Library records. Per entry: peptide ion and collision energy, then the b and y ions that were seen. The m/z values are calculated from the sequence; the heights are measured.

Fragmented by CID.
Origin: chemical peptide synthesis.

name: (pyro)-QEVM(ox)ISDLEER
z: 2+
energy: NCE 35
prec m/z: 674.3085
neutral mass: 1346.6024
peak	m/z (Th)	Abund	Annotation
1	304.162	0.11	y2
2	340.150	0.06	b3
3	374.677	0.02	y6++
4	433.204	0.23	y3
5	487.186	0.59	b4
6	504.737	0.21	y8++
7	546.288	0.15	y4
8	554.271	0.25	y9++
9	600.270	0.41	b5
10	661.315	0.23	y5
11	687.302	0.09	b6
12	748.347	1.00	y6
13	802.329	0.13	b7
14	861.431	0.31	y7
15	915.413	0.15	b8
16	1008.467	0.05	y8
17	1044.455	0.08	b9
18	1173.498	0.03	b10

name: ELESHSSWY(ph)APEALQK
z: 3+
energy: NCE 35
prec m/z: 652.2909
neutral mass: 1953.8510
peak	m/z (Th)	Abund	Annotation
1	243.134	0.02	b2
2	275.171	0.02	y2
3	343.198	0.27	y6++
4	372.177	0.02	b3
5	378.716	0.08	y7++
6	388.255	0.02	y3
7	459.209	0.05	b4
8	478.709	0.03	b8++
9	500.231	0.05	y8++
10	588.335	0.14	y5
11	593.271	0.08	y9++
12	596.267	0.08	b5
13	600.224	0.20	b9++
14	635.742	0.35	b10++
15	680.303	0.01	y11++
16	683.299	0.02	b6
17	684.269	0.02	b11++
18	685.388	1.00	y6
19	748.790	0.02	b12++
20	748.832	0.01	y12++
21	756.425	0.21	y7
22	770.332	0.02	b7
23	784.309	0.04	b13++
24	792.348	0.03	y13++
25	840.851	0.06	b14++
26	856.869	0.09	y14++
27	904.880	0.05	b15++
28	913.411	0.02	y15++
29	956.411	0.03	b8
30	999.455	0.08	y8
31	1199.441	0.01	b9
32	1270.478	0.03	b10

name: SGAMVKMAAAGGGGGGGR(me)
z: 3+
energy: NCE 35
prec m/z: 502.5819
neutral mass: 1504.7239
peak	m/z (Th)	Abund	Annotation
1	189.135	0.03	y1
2	209.114	0.02	y5++
3	216.098	0.06	b3
4	237.625	0.05	y6++
5	246.156	0.04	y2
6	266.135	0.14	y7++
7	294.646	0.38	y8++
8	303.178	0.24	y3
9	330.165	0.25	y9++
10	347.138	0.06	b4
11	360.199	0.52	y4
12	365.683	0.14	y10++
13	388.693	0.13	b8++
14	401.202	0.05	y11++
15	417.220	0.75	y5
16	424.212	0.12	b9++
17	446.207	0.40	b5
18	459.730	0.62	b10++
19	466.722	0.07	y12++
20	474.242	0.91	y6
21	488.241	0.87	b11++
22	516.752	0.33	b12++
23	531.263	1.00	y7
24	545.263	0.89	b13++
25	574.302	0.74	b6
26	580.304	0.21	y14++
27	588.285	0.74	y8
28	602.284	0.35	b15++
29	630.795	0.13	b16++
30	645.824	0.16	y15++
31	659.322	0.11	y9
32	681.342	0.04	y16++
33	705.342	0.03	b7
34	730.359	0.02	y10
35	776.379	0.08	b8
36	847.416	0.26	b9
37	918.454	0.27	b10
38	975.475	0.09	b11
39	1032.496	0.02	b12

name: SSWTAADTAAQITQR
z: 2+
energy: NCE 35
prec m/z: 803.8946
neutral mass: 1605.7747
peak	m/z (Th)	Abund	Annotation
1	303.178	0.18	y2
2	361.151	0.02	b3
3	404.225	0.74	y3
4	444.749	0.02	y8++
5	462.198	0.06	b4
6	517.309	0.68	y4
7	533.235	0.10	b5
8	573.299	0.01	y11++
9	604.273	0.14	b6
10	623.823	0.04	y12++
11	645.368	0.63	y5
12	716.405	1.00	y6
13	719.299	0.18	b7
14	760.379	0.04	y14++
15	787.442	0.39	y7
16	820.347	0.14	b8
17	888.490	0.36	y8
18	891.384	0.33	b9
19	962.421	0.29	b10
20	1003.517	0.49	y9
21	1074.554	0.54	y10
22	1090.480	0.34	b11
23	1145.591	0.20	y11
24	1203.564	0.52	b12
25	1246.639	0.13	y12
26	1304.612	0.17	b13
27	1432.670	0.11	b14

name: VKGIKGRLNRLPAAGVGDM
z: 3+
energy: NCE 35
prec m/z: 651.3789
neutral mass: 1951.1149
peak	m/z (Th)	Abund	Annotation
1	228.171	0.02	b2
2	265.085	0.01	y2
3	526.371	0.02	b5
4	561.865	0.02	b10++
5	618.407	0.18	b11++
6	620.271	0.01	y7
7	702.452	0.04	b13++
8	713.883	0.07	y14++
9	717.324	0.02	y8
10	737.970	0.05	b14++
11	739.494	0.02	b7
12	766.481	0.07	b15++
13	777.930	0.11	y15++
14	816.015	0.20	b16++
15	830.408	0.01	y9
16	834.472	0.06	y16++
17	844.526	0.15	b17++
18	852.578	0.02	b8
19	862.983	1.00	y17++
20	902.039	0.31	b18++
21	927.031	0.03	y18++

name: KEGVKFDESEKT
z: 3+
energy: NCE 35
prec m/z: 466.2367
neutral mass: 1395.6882
peak	m/z (Th)	Abund	Annotation
1	248.160	0.05	y2
2	258.145	0.04	b2
3	345.203	0.07	b6++
4	402.716	0.12	b7++
5	414.235	0.08	b4
6	428.190	0.05	y7++
7	492.238	0.04	y8++
8	510.753	0.01	b9++
9	542.330	0.09	b5
10	570.283	0.39	y10++
11	575.275	0.29	b10++
12	593.278	0.13	y5
13	634.804	0.54	y11++
14	639.322	1.00	b11++
15	708.305	0.08	y6
16	804.425	0.01	b7
17	855.373	0.05	y7
18	1020.500	0.03	b9
19	1149.542	0.08	b10

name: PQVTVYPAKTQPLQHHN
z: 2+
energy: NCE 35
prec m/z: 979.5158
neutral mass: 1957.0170
peak	m/z (Th)	Abund	Annotation
1	325.187	0.12	b3
2	407.179	0.10	y3
3	426.235	0.06	b4
4	525.303	0.09	b5
5	535.237	0.02	y4
6	635.836	0.03	y11++
7	648.321	0.02	y5
8	688.366	0.21	b6
9	717.368	0.03	y12++
10	745.374	0.40	y6
11	817.426	0.06	y14++
12	844.960	0.12	b15++
13	856.456	0.14	b8
14	866.960	0.21	y15++
15	873.433	0.01	y7
16	913.489	1.00	b16++
17	930.989	0.02	y16++
18	984.551	0.01	b9
19	1085.599	0.05	b10
20	1102.575	0.07	y9
21	1173.612	0.06	y10
22	1213.658	0.29	b11
23	1270.665	0.97	y11
24	1423.794	0.06	b13
25	1433.728	0.48	y12
26	1532.797	0.06	y13
27	1551.853	0.15	b14
28	1633.844	0.06	y14
29	1688.912	0.10	b15